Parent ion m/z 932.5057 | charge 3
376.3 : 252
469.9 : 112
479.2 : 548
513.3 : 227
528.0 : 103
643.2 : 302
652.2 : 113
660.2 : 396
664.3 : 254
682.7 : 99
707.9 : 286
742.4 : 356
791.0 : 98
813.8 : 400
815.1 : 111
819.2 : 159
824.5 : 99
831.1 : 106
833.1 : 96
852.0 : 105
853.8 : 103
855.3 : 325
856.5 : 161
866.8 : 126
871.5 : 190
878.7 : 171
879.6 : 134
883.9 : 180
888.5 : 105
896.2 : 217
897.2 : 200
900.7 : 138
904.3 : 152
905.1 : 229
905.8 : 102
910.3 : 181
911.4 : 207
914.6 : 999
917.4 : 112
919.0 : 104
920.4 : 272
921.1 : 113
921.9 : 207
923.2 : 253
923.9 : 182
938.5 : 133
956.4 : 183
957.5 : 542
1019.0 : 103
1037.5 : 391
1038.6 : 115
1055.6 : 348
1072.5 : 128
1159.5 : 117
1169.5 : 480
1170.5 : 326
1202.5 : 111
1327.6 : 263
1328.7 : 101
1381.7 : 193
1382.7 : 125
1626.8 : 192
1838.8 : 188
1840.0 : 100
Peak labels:
376.3 y1 +K[+229.1629]
513.3 y2 +H
660.2 y3 +F
957.5 y6 +PTV
479.2 y6²⁺
1072.5 y7 +D
1159.5 y8 +S
1327.6 y10 +PA
664.3 y10²⁺
707.9 y11²⁺ +S
1626.8 y13 +PD
813.8 y13²⁺
643.2 b4
742.4 b5 +V
855.3 b6 +L
956.4 b7 +T
1055.6 b8 +V
1169.5 b9 +N
1381.7 b11 +PD
819.2 b14²⁺ +SPA
1838.8 b16 +SD
938.5 b7-H2O
1037.5 b8-H2O
920.4 y15²⁺ or b16²⁺
1170.5 b9+i
1328.7 y10+i
1382.7 b11+i
1840.0 b16+i
Best hit: [+229.1629]-NLADVLTVNPDSPASDPTVFHK[+229.1629]
Probability: 0.99
Competing matches: none close
Monoisotopic mass: 2794.4907 Da; Matched intensity: 56%; Backbone bonds with an ion: 14 of 21; Taxon: Homo sapiens; Measured neutral mass: 2794.495 Da; Peptide ends: one end was not made by the enzyme

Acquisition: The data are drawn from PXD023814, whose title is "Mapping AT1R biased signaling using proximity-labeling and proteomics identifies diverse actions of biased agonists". Species of origin: Homo sapiens. The sample: material: cells (streptavidin-enriched proximity-labeled proteins); genotype: doxycycline-inducible AT1R-APEX overexpression; extract: biotin-streptavidin enrichment; method: TMT multiplexed labeling, Orbitrap. The proteins were cleaved with trypsin. Fragmentation used: CID. Fragments were measured at unit resolution, so match them within 0.5 m/z.